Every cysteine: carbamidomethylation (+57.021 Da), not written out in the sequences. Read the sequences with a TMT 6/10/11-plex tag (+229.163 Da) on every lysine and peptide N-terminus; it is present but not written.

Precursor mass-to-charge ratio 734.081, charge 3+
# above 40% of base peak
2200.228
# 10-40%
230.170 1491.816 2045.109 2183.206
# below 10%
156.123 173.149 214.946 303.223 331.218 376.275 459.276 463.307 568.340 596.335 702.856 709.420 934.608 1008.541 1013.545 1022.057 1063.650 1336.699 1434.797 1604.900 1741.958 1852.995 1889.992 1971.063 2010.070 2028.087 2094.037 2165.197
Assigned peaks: 376.275 [y1 +K], 463.307 [y2 +S], 934.608 [y4 +NK], 1063.650 [y5 +E], 1434.797 [y8 +NQE], 1491.816 [y9 +G], 1604.900 [y10 +I], 1741.958 [y11 +H], 331.218 [b1 +T], 459.276 [b2 +Q], 596.335 [b3 +H], 709.420 [b4 +I], 1008.541 [b7 +GNQ], 1852.995 [y12-NH3], 303.223 [a1], 568.340 [a3], 2200.228 [p], 230.170 [intact tag]
Proposed sequence: TQHIGNQEENKSK (near certain)
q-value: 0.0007
Protein: Receptor-type tyrosine-protein phosphatase C (PTPRC, P08575)
Position in protein: 959-971
Taxon: Homo sapiens
Order not fixed by the main ion series: N6-Q7, N10-K11

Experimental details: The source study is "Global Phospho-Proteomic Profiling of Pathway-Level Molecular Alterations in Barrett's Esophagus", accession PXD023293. The sample material stems from Homo sapiens. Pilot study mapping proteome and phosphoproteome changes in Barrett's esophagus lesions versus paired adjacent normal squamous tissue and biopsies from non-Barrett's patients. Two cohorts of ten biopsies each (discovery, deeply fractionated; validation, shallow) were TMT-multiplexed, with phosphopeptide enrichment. Sample conditions: material: esophageal biopsy; multiplexed: Barrett's esophagus, paired adjacent normal and non-Barrett's control biopsies. Protease used: trypsin. Note that the instrument was Q Exactive HF-X. Fragments with a clear isotope pattern were recalculated as singly charged ions.